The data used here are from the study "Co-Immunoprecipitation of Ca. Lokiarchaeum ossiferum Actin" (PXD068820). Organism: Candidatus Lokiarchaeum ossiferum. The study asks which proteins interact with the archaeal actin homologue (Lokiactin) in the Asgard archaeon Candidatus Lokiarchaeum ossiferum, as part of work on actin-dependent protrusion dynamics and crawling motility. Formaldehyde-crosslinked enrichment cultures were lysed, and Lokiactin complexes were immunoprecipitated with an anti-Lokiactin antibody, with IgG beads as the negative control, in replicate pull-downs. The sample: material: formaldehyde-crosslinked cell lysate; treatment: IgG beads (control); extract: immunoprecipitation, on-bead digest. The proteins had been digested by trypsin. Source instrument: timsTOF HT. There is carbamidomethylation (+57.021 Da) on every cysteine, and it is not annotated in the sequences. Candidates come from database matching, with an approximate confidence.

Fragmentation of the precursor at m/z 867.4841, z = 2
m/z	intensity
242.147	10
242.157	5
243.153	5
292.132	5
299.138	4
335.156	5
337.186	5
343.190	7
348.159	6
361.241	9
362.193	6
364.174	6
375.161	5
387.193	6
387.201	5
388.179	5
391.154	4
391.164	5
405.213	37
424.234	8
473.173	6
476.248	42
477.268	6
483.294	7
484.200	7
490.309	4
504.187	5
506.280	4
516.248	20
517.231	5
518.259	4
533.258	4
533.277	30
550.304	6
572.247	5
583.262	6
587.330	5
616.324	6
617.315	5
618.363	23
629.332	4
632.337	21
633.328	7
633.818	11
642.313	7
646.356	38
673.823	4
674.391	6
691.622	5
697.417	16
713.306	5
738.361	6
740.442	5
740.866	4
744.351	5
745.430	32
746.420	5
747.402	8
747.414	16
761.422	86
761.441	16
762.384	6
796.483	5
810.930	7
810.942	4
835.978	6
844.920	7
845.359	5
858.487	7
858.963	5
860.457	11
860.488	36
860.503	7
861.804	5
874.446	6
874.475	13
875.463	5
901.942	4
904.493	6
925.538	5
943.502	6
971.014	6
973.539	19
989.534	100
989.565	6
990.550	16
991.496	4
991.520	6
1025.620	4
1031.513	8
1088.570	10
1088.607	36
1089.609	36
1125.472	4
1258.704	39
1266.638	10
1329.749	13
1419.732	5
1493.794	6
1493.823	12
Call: IQYAGLVEVPM[+15.9949]GVTIK
Match confidence: 0.99
Other candidates: -
Chemical formula: C79H132N18O23S
Calculated monoisotopic mass: 1732.9433 Da
Precursor mass error: +5.9 ppm
Share of listed intensity explained: 57%
Species: Candidatus Lokiarchaeum
Order not fixed by the main ion series: P10-V13, T14-K16
Ions assigned:
361.241	y3
761.422	y7
860.488	y8
989.534	y9
1088.607	y10
1258.704	y12
1329.749	y13
810.942	y15^2
242.147	b2
405.213	b3
476.248	b4
533.277	b5
646.356	b6
745.430	b7
874.475	b8
973.539	b9
925.538	y9-CH4SO
387.201	b3-H2O
388.179	b3-NH3
516.248	b5-NH3
629.332	b6-NH3
618.363	a6
858.487	p-H2O^2
858.963	p-NH3^2
1089.609	y10+i